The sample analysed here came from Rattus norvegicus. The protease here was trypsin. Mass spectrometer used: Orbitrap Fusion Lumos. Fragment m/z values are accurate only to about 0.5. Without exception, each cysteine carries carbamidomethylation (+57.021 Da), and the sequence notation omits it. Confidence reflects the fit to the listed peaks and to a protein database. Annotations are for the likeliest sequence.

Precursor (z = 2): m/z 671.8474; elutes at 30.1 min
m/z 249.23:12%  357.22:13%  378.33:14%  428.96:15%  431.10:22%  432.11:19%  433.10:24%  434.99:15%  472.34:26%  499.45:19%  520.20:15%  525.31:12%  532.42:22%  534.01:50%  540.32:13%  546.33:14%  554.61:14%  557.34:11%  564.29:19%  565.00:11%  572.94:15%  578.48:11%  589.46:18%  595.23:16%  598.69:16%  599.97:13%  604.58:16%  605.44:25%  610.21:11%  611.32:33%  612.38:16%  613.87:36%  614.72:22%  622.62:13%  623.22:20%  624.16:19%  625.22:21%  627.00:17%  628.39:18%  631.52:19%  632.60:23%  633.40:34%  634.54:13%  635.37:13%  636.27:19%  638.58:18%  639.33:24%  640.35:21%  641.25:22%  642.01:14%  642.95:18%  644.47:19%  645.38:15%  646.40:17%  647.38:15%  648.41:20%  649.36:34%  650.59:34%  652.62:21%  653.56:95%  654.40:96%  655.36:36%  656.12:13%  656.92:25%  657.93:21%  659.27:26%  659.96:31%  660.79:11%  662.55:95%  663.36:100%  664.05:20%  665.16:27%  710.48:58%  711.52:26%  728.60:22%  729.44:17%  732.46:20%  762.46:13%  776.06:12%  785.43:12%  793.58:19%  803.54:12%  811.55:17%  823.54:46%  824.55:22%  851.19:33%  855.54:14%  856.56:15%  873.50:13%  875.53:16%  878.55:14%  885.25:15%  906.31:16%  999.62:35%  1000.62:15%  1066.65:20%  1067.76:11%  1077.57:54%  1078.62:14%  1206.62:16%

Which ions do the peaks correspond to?
540.32: y4
611.32: y5 +A
710.48: y6 +V
823.54: y7 +I
1066.65: y9 +DK
534.01: y9(2+)
520.20: b4
633.40: b5 +I
732.46: b6 +V
803.54: b7 +A
785.43: b7-18
249.23: a2
662.55: precursor-18(2+)
612.38: y5 M+1
634.54: b5 M+1
711.52: y6 M+1
824.55: y7 M+1
1067.76: y9 M+1

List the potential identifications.
  FEDKIVAYTEK (prob. 99%)

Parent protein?
Protein disulfide-isomerase A3 (Pdia3, P11598), residues 215 to 225.

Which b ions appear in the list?
b4, b5, b6 and b7.

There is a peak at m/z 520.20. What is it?
m/z 520.20 is due to b4, that is, the first 4 residues (FEDK), charge 1+.

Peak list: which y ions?
y4, y5, y6, y7 and y9.